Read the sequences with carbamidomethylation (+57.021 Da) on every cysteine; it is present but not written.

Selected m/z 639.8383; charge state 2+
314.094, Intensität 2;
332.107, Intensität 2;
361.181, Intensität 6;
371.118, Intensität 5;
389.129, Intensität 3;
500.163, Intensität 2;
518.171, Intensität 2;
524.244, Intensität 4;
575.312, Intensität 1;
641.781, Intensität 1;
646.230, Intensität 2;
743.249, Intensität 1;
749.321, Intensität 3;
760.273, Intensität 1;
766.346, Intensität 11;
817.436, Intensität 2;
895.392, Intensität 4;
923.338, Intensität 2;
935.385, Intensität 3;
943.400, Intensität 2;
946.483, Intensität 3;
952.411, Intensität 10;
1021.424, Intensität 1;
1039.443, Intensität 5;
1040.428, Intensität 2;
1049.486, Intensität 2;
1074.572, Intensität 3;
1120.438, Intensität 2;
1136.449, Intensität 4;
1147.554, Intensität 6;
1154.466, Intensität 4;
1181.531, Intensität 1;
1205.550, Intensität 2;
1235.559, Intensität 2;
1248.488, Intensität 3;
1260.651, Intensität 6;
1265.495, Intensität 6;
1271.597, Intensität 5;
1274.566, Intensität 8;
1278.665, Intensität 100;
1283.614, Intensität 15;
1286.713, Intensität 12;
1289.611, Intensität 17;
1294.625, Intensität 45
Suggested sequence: GFKEEIQKGDK (highly likely, 90%)
Monoisotopic mass: 1277.6616 Da | Mass error: +0.4 ppm | Organism: Mus musculus | Precursor neutral mass: 1277.662 Da
Peak labels:
ion	m/z
y(5)	575.312
y(7)	817.436
y(8)	946.483
y(9)	1074.572
p	1278.665

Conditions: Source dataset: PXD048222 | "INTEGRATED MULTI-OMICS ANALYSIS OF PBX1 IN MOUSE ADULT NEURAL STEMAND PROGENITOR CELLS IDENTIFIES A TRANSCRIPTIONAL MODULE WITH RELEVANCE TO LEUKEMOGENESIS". Sample species: Mus musculus. The study examines how the transcription factor PBX1 acts in adult mouse neurogenesis, combining ChIP-seq, ATAC-seq, RNA-seq and spatial transcriptomics. Mass spectrometry was used to validate predicted PBX1 interaction partners, such as the class I bHLH proteins TCF3, TCF4 and TCF12, in adult neural stem and progenitor cells. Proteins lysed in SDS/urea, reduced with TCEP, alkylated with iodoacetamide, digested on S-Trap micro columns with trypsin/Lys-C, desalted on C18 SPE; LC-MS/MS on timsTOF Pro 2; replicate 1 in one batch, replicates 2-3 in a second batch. The protein sample was treated with trypsin for digestion. Mass spectrometer used: timsTOF Pro 2. Multiply charged fragments may be listed at their singly charged m/z, since the data were charge-deconvoluted.